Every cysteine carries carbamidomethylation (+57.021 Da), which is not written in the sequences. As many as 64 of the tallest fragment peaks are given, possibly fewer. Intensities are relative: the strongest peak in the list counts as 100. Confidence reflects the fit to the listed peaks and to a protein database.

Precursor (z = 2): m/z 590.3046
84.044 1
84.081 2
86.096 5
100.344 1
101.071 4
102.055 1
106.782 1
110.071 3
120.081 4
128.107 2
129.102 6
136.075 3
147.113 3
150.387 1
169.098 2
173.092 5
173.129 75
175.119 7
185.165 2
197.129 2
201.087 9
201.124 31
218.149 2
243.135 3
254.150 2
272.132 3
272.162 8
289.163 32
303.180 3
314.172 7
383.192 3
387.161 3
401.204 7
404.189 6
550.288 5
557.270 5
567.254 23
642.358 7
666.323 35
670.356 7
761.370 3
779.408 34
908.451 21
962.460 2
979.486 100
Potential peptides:
1. TVAELVYDNR, probability 99%
PTMs: none
Formula: C51H82N14O18
Monoisotopic mass: 1178.5932 Da
Cleavages seen: 8 of 9
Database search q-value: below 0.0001
Protein: Cysteine repeat modular protein B (TGRH88_015880, A0A7J6KC99)
Residues: 4981-4990
Protein's organism: Toxoplasma gondii
Measured neutral mass: 1178.595 Da
Annotation:
- y8, 979.486
- a2, 173.129
- y5, 666.323
- y6, 779.408
- y2, 289.163
- b2, 201.124
- y4, 567.254
- y7, 908.451
- int. AE, 201.087
- b3, 272.162
- int. AEL, 314.172
- b4, 401.204
- y1, 175.119
- y3, 404.189
- Imm-L/I, 86.096
- int. AE-CO, 173.092
- b4-H2O, 383.192
- int. EL, 243.135
- Imm-Y, 136.075
- y3-NH3, 387.161
- y8-NH3, 962.460
- b3-H2O, 254.150
- Imm-E, 102.055
- Imm-E-H2O, 84.044

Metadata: The sample analysed here came from Toxoplasma gondii ME49. Recorded for this sample: strain: ME49; extract: in-gel tryptic digest. Digestion was done with trypsin. Spectra were acquired on Orbitrap Eclipse.